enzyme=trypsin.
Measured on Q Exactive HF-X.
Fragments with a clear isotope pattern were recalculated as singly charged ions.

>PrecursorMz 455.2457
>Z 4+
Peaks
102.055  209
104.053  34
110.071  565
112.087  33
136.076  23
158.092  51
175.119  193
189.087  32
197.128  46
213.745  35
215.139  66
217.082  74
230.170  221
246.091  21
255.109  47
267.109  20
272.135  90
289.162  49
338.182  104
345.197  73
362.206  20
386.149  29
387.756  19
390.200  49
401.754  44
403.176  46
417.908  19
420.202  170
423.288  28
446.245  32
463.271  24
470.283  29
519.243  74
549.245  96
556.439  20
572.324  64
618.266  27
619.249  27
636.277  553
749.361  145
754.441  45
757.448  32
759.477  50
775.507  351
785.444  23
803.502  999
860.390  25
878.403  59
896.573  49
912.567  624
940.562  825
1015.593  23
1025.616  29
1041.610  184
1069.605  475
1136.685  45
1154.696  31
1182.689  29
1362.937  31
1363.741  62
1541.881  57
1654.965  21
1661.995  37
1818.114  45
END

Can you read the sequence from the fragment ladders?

For precursor m/z 455.2457 and charge 4+: neutral mass 1816.954 Da.

From the C-terminus, the y series, with water plus one proton (19.018) as its origin:
y1 175.119: +156.101 = R
y2 289.162: +114.043 = N
y3 420.202: +131.040 = M
y4 549.245: +129.043 = E
y5 636.277: +87.032 = S
y6 749.361: +113.084 = L/I
y7 878.403: +129.042 = E
Going from the last y ion to the whole peptide (MH+): 939.56 = a gap (residues unknown)

Stepping through the b ions from the N-terminus, beginning from a proton (1.007):
b1 345.197: +344.190 = tentatively D, after taking off the terminal +229.16
b2 446.245: +101.048 = T
b3 803.502: +357.257 = K(+229.16)
b4 940.562: +137.060 = H
b5 1069.605: +129.043 = E
b6 1182.689: +113.084 = L/I

Reading, N- to C-terminus: [344.190]TK(tmt)HELSEMNR (unresolved stretches are given as masses). Leu and Ile weigh the same, so both are written L.

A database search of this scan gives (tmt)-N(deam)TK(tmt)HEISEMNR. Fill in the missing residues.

344.190 = (tmt)-N(deam) (calculated 344.190)
Its calculated mass is 1816.951 Da, and the precursor gives 1816.954.

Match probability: 99%
Marked peaks: 102.06: imm E, 104.05: imm M, 110.07: imm H, 112.09: imm R-NH3, 158.09: y1-NH3, 175.12: y1, 189.09: internal-SE-CO, 217.08: internal-SE, 230.17: cleaved tag, 246.09: internal-MN, 267.11: internal-HE, 272.14: y2-NH3, 289.16: y2, 345.20: b1, 403.18: y3-NH3, 420.20: y3, 446.25: b2, 549.25: y4, 618.27: y5-H2O, 619.25: y5-NH3, 636.28: y5, 749.36: y6, 775.51: a3, 803.50: b3, 860.39: y7-H2O, 878.40: y7, 912.57: a4, 940.56: b4, 1041.61: a5, 1069.61: b5, 1154.70: a6, 1182.69: b6